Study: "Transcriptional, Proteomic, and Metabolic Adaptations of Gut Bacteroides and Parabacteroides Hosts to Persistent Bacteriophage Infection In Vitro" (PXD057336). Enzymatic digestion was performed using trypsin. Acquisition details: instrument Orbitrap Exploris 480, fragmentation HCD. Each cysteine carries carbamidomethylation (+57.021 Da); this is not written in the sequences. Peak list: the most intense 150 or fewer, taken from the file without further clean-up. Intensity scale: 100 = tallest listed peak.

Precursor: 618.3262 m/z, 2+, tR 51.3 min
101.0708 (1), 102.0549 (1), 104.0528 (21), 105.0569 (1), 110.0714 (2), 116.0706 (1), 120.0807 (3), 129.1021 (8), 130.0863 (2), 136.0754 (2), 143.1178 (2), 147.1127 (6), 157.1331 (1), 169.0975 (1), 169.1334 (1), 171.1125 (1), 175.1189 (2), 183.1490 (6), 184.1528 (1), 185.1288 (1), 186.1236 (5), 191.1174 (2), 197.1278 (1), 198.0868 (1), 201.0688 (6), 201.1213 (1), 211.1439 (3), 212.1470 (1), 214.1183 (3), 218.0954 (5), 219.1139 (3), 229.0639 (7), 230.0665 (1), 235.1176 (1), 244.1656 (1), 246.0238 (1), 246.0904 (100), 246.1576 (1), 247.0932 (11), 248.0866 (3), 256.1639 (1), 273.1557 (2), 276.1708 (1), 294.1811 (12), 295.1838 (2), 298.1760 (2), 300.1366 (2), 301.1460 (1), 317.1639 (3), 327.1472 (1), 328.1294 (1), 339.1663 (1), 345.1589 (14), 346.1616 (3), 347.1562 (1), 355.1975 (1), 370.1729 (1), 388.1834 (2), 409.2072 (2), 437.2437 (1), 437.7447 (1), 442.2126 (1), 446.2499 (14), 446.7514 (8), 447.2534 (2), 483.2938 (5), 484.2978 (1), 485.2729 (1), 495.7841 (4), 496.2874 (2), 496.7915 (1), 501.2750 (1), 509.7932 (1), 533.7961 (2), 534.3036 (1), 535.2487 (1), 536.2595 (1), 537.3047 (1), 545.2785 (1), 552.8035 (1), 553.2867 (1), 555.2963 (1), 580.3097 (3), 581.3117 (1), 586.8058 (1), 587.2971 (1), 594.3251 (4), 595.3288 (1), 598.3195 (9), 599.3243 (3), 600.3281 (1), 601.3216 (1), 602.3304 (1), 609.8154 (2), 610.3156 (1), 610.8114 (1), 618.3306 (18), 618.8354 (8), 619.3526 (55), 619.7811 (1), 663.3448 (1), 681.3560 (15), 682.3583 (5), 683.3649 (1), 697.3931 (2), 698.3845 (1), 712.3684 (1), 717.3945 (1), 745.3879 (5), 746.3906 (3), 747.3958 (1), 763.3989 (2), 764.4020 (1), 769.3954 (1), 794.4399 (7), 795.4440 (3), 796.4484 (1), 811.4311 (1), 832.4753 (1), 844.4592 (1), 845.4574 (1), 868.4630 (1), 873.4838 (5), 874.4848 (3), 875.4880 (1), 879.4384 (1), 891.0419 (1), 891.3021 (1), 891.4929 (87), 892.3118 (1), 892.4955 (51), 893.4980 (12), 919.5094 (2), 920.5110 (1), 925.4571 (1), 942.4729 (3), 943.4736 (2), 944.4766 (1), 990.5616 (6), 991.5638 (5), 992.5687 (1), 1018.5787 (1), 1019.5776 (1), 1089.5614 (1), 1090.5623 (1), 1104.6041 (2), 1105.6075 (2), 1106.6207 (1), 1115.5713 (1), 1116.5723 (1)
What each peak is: 147.1127 y1 | 294.1811 y2 | 409.2072 y3 | 537.3047 y4 | 594.3251 y5 | 681.3560 y6 | 794.4399 y7 | 891.4929 y8 | 446.2499 y8 2+ | 990.5616 y9 | 495.7841 y9 2+ | 1104.6041 y10 | 552.8035 y10 2+ | 246.0904 b2 | 345.1589 b3 | 442.2126 b4 | 555.2963 b5 | 942.4729 b9 | 545.2785 b10 2+ | 129.1021 y1-H2O | 130.0863 y1-NH3 | 276.1708 y2-H2O | 663.3448 y6-H2O | 873.4838 y8-H2O | 437.2437 y8-H2O 2+ | 229.0639 b2-NH3 | 327.1472 b3-H2O | 328.1294 b3-NH3 | 218.0954 a2 | 317.1639 a3 | 609.8154 precursor-NH3 2+ | 618.3306 precursor 2+ | 169.1334 internal VP-CO | 183.1490 internal PI-CO | 186.1236 internal GK | 197.1278 internal VP | 201.1213 internal IS | 211.1439 internal PI | 214.1183 internal NV | 273.1557 internal SGK | 298.1760 internal PIS | 355.1975 internal PISG | 388.1834 internal SGKD | 483.2938 internal PISGK | 598.3195 internal PISGKD | 104.0528 immonium M | 120.0807 immonium F | 105.0569 immonium M isotope | 184.1528 internal PI-CO isotope | 212.1470 internal PI isotope | 230.0665 b2-NH3 isotope | 247.0932 b2 isotope | 295.1838 y2 isotope | 346.1616 b3 isotope | 437.7447 y8-H2O 2+ isotope | 446.7514 y8 2+ isotope | 447.2534 y8 2+ 2nd isotope | 484.2978 internal PISGK isotope | 496.2874 y9 2+ isotope | 496.7915 y9 2+ 2nd isotope | 595.3288 y5 isotope | 599.3243 internal PISGKD isotope | 600.3281 internal PISGKD 2nd isotope | 610.3156 precursor-NH3 2+ isotope | 610.8114 precursor-NH3 2+ 2nd isotope | 618.8354 precursor 2+ isotope | 682.3583 y6 isotope | 683.3649 y6 2nd isotope | 795.4440 y7 isotope | 796.4484 y7 2nd isotope | 874.4848 y8-H2O isotope | 875.4880 y8-H2O 2nd isotope | 892.4955 y8 isotope | 893.4980 y8 2nd isotope | 943.4736 b9 isotope | 944.4766 b9 2nd isotope | 991.5638 y9 isotope | 992.5687 y9 2nd isotope | 1105.6075 y10 isotope | 1106.6207 y10 2nd isotope
Proposed peptide: MNVPISGKDFK
Confidence: 99%
Theoretical neutral mass: 1234.6380 Da | Error: -0.1 ppm | Bonds covered: 10 of 10 | Neutral mass: 1234.638 Da | Order taken from the database: none